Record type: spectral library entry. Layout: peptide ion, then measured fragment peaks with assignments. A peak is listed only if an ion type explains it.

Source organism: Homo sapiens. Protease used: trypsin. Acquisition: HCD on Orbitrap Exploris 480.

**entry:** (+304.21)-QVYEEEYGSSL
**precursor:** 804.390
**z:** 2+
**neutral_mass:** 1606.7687
[117.066, 2] "internal-GS-CO"; [136.076, 100] "Imm-Y"; [145.061, 3] "internal-GS"; [147.077, 4] "internal-SS-CO"; [157.061, 3] "internal-SS-H2O";
[175.072, 6] "internal-SS"; [193.097, 2] "internal-YG-CO"; [201.124, 13] "y2-H2O+"; [219.134, 19] "y2+"; [221.092, 9] "internal-YG";
[231.097, 3] "internal-EE-CO"; [241.082, 10] "internal-EE-H2O"; [259.093, 13] "internal-EE"; [265.119, 3] "internal-YE-CO"; [275.103, 5] "internal-YE-H2O";
[290.114, 5] "internal-YGS-H2O"; [293.113, 8] "internal-YE"; [305.215, 10] "cleaved tag"; [308.124, 3] "internal-YGS"; [345.177, 4] "y4-H2O+";
[405.278, 5] "a1+"; [422.158, 3] "internal-YEE"; [433.273, 47] "b1+"; [504.346, 6] "a2+"; [532.341, 53] "b2+";
[667.409, 5] "a3+"; [695.405, 33] "b3+"; [796.454, 4] "a4+"; [824.447, 36] "b4+"; [925.493, 6] "a5+";
[953.490, 31] "b5+"; [1054.534, 5] "a6+"; [1064.525, 2] "b6-H2O+"; [1082.532, 25] "b6+"
END
How sure: 0.99

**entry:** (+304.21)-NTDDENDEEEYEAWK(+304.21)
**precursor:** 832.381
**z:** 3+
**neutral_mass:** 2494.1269
[136.076, 94] "Imm-Y"; [159.092, 19] "Imm-W"; [217.082, 11] "internal-TD"; [230.078, 17] "internal-ND"; [241.082, 22] "internal-EE-H2O";
[245.077, 18] "internal-DE"; [259.093, 26] "internal-EE"; [265.119, 17] "internal-EY-CO"; [293.114, 24] "internal-EY"; [305.215, 39] "cleaved tag";
[419.258, 31] "b1+"; [451.321, 100] "y1+"; [520.306, 9] "b2+"; [635.331, 37] "b3+"; [637.399, 70] "y2+";
[708.436, 38] "y3+"; [750.359, 46] "b4+"; [879.399, 50] "b5+"; [993.447, 28] "b6+"; [1108.473, 24] "b7+";
[1220.490, 9] "b8-NH3+"; [1237.520, 10] "b8+"; [1366.563, 13] "b9+"; [1495.610, 9] "b10+"
END
How sure: 0.99

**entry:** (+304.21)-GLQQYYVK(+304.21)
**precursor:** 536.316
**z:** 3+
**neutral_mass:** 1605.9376
[136.076, 100] "Imm-Y"; [305.215, 26] "cleaved tag"; [362.236, 20] "b1+"; [447.326, 7] "a2+"; [451.320, 44] "y1+";
[475.320, 35] "b2+"; [550.389, 17] "y2+"; [575.384, 5] "a3+"; [603.379, 29] "b3+"; [703.441, 6] "a4+";
[713.454, 8] "y3+"; [731.437, 23] "b4+"; [876.514, 4] "y4+"; [894.501, 4] "b5+"
END
How sure: 0.99

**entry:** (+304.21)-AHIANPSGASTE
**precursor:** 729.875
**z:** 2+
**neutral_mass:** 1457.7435
[110.071, 18] "Imm-H"; [148.061, 11] "y1+"; [157.098, 7] "internal-PS-CO"; [171.077, 7] "internal-ST-H2O"; [185.092, 9] "internal-PS";
[189.087, 9] "internal-ST"; [212.103, 5] "internal-NP"; [216.098, 7] "internal-SGA"; [224.103, 15] "internal-PSG-H2O"; [231.098, 6] "y2-H2O+";
[242.113, 17] "internal-PSG"; [249.108, 11] "y2+"; [251.151, 5] "internal-HI"; [305.215, 26] "cleaved tag"; [313.151, 10] "internal-PSGA";
[348.257, 12] "a1+"; [376.252, 57] "b1+"; [454.767, 11] "b6++"; [485.316, 21] "a2+"; [489.277, 5] "b7-H2O++";
[498.284, 4] "b7++"; [513.311, 100] "b2+"; [518.280, 4] "b8-NH3++"; [598.400, 11] "a3+"; [626.395, 28] "b3+";
[648.285, 10] "y7+"; [697.433, 24] "b4+"; [783.481, 7] "a5+"; [794.455, 5] "b5-NH3+"; [811.474, 36] "b5+"
END
How sure: 0.99

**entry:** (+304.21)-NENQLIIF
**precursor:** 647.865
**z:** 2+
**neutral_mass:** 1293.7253
[120.081, 31] "Imm-F"; [199.181, 11] "internal-LI-CO"; [227.176, 8] "internal-LI"; [279.170, 10] "y2+"; [305.215, 23] "cleaved tag";
[419.258, 52] "b1+"; [548.300, 30] "b2+"; [634.348, 6] "a3+"; [662.343, 53] "b3+"; [762.409, 15] "a4+";
[773.377, 7] "b4-NH3+"; [790.401, 100] "b4+"; [903.487, 21] "b5+"
END
How sure: 0.99